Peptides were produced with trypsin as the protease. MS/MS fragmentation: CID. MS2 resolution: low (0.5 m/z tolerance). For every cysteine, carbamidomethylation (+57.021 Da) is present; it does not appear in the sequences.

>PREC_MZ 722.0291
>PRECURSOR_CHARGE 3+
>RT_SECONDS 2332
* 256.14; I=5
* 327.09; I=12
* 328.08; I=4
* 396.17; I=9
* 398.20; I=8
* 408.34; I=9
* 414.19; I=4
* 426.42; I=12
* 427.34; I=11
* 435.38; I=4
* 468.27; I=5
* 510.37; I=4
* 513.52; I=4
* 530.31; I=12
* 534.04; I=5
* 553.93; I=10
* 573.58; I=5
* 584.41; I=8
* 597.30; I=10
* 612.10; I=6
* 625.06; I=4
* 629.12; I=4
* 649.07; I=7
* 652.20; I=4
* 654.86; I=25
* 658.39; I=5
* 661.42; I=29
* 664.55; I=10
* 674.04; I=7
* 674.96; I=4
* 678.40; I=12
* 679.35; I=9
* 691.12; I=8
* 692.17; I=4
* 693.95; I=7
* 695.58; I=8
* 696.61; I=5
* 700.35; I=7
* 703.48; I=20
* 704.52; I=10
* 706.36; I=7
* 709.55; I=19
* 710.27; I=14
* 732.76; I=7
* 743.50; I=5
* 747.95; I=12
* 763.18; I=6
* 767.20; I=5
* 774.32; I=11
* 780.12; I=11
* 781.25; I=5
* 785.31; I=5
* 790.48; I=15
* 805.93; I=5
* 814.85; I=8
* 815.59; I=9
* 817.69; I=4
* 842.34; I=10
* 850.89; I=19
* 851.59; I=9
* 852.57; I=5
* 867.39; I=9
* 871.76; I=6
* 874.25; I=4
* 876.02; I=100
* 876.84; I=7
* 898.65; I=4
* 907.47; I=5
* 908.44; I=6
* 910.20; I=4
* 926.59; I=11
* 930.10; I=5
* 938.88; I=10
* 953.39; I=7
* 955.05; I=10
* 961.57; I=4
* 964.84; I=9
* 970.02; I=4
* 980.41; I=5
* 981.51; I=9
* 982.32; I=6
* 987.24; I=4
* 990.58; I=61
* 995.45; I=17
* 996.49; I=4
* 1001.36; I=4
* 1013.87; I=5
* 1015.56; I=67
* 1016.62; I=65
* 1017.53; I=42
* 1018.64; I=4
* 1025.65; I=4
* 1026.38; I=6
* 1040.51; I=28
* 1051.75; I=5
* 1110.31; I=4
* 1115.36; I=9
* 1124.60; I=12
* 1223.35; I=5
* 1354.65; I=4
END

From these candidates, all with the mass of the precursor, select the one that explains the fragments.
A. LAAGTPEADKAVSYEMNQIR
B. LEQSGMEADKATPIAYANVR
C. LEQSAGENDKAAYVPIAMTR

It is A, LAAGTPEADKAVSYEMNQIR. Matched b and y ion counts: 19 for A, 5 for B and 3 for C.

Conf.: near certain, 99%
Annotated peaks: 876.02 -> y_15++ | 990.58 -> y_18++ | 661.42 -> y_5 | 1040.51 -> y_8 | 995.45 -> b_19++ | 790.48 -> y_6 | 1124.60 -> b_12 | 530.31 -> y_4 | 926.59 -> y_16++ | 553.93 -> b_12-H2O++ | 938.88 -> b_18++ | 955.05 -> y_17++ | 981.51 -> y_18-H2O++ | 396.17 -> b_5-H2O or y_6++ | 584.41 -> y_15+++ | 953.39 -> y_7 | 1025.65 -> b_11 | 414.19 -> b_5